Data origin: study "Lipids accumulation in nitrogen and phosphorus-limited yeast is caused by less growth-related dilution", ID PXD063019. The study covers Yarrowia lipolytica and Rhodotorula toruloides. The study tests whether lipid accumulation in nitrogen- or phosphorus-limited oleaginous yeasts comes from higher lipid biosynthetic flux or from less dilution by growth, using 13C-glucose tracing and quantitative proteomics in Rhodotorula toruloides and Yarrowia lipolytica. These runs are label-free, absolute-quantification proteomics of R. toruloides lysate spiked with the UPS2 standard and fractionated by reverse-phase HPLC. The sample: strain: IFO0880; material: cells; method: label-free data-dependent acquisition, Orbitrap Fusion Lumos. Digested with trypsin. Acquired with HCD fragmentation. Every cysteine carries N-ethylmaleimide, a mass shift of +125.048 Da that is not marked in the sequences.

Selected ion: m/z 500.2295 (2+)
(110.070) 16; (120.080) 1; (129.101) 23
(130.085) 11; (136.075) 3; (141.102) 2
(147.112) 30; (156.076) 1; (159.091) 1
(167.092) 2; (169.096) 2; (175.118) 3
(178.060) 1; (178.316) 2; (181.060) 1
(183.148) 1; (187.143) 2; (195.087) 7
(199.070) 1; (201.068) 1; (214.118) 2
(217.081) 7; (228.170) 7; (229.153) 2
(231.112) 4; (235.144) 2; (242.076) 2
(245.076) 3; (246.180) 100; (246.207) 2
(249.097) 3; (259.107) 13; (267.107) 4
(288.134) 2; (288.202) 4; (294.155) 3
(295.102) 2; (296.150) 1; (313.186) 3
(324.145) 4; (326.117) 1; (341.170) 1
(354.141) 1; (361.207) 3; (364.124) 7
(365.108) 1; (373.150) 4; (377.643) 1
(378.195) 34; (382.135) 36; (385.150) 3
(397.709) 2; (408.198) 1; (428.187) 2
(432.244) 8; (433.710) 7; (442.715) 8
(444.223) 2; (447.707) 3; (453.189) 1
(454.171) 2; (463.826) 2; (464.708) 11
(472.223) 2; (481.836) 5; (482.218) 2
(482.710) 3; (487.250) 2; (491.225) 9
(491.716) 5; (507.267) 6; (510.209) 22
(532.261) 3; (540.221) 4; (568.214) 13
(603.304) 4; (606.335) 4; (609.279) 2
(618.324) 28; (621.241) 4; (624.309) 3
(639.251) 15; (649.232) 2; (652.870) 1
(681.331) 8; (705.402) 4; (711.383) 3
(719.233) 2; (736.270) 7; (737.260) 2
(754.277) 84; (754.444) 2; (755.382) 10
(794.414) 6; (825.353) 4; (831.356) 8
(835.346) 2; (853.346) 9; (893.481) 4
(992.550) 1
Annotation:
immonium H: 110.070
y(1)-H2O: 129.101
y(1)-NH3: 130.085
y(1): 147.112
immonium W: 159.091
a(2): 217.081
y(2)-H2O: 228.170
y(2)-NH3: 229.153
b(2): 245.076
y(2): 246.180
int(EH-H2O): 249.097
int(EH): 267.107
int(HW-CO): 296.150
int(HW): 324.145
a(3): 354.141
y(3): 361.207
b(3)-H2O: 364.124
int(WAD): 373.150
b(6)^2: 377.643
y(6)^2: 378.195
b(3): 382.135
y(4): 432.244
y(7)-H2O^2: 433.710
y(7)^2: 442.715
int(EHW): 453.189
p-H2O^2: 491.225
p-NH3^2: 491.716
int(HWAD): 510.209
a(4): 540.221
b(4): 568.214
y(5): 618.324
b(5)-H2O: 621.241
b(5): 639.251
b(6)-H2O: 736.270
b(6): 754.277
y(6): 755.382
a(7): 825.353
b(7): 853.346
Putative peptide: DEHWADVK 99%
Molecular formula: C44H62N12O15; Monoisotopic mass: 998.4458 Da; Precursor mass error: -1.3 ppm; Intensity explained: 75%; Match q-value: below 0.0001; Observed mass: 998.444 Da